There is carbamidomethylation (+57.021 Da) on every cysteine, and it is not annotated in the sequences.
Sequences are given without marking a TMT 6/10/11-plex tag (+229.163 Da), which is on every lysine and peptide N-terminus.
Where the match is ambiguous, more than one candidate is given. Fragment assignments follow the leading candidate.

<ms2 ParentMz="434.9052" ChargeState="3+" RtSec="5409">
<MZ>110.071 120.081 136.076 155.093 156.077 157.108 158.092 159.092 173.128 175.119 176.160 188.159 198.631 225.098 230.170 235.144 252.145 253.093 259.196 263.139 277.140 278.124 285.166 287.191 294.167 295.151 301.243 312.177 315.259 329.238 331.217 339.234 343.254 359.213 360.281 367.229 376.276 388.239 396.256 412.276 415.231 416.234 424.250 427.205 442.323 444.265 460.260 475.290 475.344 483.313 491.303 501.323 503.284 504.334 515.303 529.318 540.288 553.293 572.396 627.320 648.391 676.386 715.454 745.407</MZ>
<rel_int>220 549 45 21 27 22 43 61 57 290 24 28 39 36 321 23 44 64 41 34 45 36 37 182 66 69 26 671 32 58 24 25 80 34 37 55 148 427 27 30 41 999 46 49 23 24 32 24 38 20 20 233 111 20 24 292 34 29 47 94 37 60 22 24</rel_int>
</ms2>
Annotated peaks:
175.12 → y1 +R
312.18 → y2 +H
427.21 → y3 +D
540.29 → y4 +L
627.32 → y5 +S
287.19 → b1 +G
416.23 → b2 +E
529.32 → b3 +I
676.39 → b4 +F
157.11 → y1-H2O
158.09 → y1-NH3
294.17 → y2-H2O
295.15 → y2-NH3
745.41 → b5-H2O
259.20 → a1
388.24 → a2
501.32 → a3
648.39 → a4
225.10 → int. DH-CO
253.09 → int. DH
110.07 → H immonium
120.08 → F immonium
230.17 → intact tag
Shortlist: {"GEIFSLDHR": "99%"}
Modifications: only the fixed ones | Error: +0.5 ppm | Cleavages seen: 8 of 8 | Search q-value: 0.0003 | Neutral mass: 1301.694 Da | Residues the ladder does not order: none

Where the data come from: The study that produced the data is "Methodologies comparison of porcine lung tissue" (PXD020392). The analysed material came from Sus scrofa domesticus. Recorded for this sample: material: lung tissue; tmt mix: control and hydrogen sulfide inhalation lung samples; fraction: fraction 4. Digestion protease: trypsin. Instrument and fragmentation method: Orbitrap Fusion Lumos, HCD.